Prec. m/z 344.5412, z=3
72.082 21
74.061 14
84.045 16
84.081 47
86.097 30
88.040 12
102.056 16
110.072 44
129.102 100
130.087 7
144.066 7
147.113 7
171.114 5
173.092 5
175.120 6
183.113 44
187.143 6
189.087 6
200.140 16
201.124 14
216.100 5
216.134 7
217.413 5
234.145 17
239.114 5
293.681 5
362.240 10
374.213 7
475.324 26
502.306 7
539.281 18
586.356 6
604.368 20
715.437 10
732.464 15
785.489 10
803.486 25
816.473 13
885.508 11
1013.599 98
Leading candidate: EVAKELKSK
Match confidence: 99%
Modified residues: none; Elemental formula: C45H82N12O15; Monoisotopic mass: 1030.6023 Da; Mass error: -0.5 ppm; Intensity explained: 57%; Order taken from the database: E1-A3
What each peak is:
72.082 21 V immonium
74.061 14 y1++
84.045 16 E-H2O immonium
84.081 47 K-NH3 immonium
86.097 30 L/I immonium
88.040 12 n/a
102.056 16 a1
110.072 44 n/a
129.102 100 y1-H2O
130.087 7 y1-NH3
144.066 7 n/a
147.113 7 y1
171.114 5 n/a
173.092 5 n/a
175.120 6 n/a
183.113 44 n/a
187.143 6 n/a
189.087 6 n/a
200.140 16 n/a
201.124 14 a2
216.100 5 n/a
216.134 7 y2-H2O
217.413 5 n/a
234.145 17 y2
239.114 5 n/a
293.681 5 y5-H2O++
362.240 10 y3
374.213 7 n/a
475.324 26 y4
502.306 7 n/a
539.281 18 b5-H2O
586.356 6 y5-H2O
604.368 20 y5
715.437 10 y6-NH3
732.464 15 y6
785.489 10 y7-H2O
803.486 25 n/a
816.473 13 n/a
885.508 11 b8
1013.599 98 n/a

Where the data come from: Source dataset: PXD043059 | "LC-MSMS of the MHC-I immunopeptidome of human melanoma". organism=Homo sapiens. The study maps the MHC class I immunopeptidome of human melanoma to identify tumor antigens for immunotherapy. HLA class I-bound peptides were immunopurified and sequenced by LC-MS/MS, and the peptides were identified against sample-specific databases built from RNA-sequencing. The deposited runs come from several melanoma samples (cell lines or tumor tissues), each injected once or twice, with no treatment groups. The sample: extract: MHC class I immunoprecipitated peptides. Enzyme field: none; sample not digested. Acquisition instrument: orbitrap.